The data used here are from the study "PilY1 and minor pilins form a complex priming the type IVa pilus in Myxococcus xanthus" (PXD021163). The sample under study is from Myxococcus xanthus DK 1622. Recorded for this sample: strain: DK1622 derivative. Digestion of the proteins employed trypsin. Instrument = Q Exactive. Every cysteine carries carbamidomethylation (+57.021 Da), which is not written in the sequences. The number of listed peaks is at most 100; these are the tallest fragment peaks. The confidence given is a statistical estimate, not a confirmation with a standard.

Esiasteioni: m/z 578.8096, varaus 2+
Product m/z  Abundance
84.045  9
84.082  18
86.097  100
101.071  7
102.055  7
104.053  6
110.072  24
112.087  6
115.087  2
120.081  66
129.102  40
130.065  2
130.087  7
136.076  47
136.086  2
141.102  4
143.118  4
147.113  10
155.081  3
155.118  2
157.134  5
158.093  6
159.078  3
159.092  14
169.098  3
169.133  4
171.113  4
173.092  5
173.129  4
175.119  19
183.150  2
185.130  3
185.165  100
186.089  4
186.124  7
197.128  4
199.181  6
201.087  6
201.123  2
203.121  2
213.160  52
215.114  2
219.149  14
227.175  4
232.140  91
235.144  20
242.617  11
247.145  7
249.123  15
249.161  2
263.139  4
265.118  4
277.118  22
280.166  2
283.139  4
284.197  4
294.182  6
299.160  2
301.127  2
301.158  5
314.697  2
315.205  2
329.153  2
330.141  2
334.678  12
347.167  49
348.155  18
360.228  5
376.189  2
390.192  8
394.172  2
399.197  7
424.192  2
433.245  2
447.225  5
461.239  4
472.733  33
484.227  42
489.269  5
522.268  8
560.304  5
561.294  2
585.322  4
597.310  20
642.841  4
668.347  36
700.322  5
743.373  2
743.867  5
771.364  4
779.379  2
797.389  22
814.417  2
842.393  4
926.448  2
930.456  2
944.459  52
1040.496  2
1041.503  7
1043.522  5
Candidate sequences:
  LVFFICTEK, 80%
Peak annotations:
  147.113 y(1)
  797.389 y(6)
  399.197 y(6) 2+
  944.459 y(7)
  472.733 y(7) 2+
  1043.522 y(8)
  522.268 y(8) 2+
  213.160 b(2)
  360.228 b(3)
  129.102 y(1)-H2O
  130.087 y(1)-NH3
  779.379 y(6)-H2O
  390.192 y(6)-H2O 2+
  926.448 y(7)-H2O
  185.165 a(2)
  84.045 imm(E-H2O)
  84.082 imm(K-NH3)
  86.097 imm(L/I)
  102.055 imm(E)
  120.081 imm(F)